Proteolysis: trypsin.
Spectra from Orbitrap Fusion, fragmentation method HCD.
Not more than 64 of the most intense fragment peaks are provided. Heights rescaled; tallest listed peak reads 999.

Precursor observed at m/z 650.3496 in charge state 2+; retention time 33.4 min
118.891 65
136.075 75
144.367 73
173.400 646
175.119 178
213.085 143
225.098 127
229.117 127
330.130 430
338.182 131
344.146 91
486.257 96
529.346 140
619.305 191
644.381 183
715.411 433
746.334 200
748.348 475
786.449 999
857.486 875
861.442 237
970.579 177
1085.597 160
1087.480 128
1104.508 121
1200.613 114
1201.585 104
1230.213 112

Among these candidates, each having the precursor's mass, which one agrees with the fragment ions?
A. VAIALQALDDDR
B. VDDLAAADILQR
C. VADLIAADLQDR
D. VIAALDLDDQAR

Candidate B. Match counts for b and y ions: 2 for A, 7 for B, 2 for C and 2 for D.

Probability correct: 99%
Ions assigned: 175.119 -> y1, 229.117 -> internal DL, 330.130 -> b3, 344.146 -> internal DDL, 529.346 -> y4, 715.411 -> y6, 786.449 -> y7, 857.486 -> y8, 1085.597 -> y10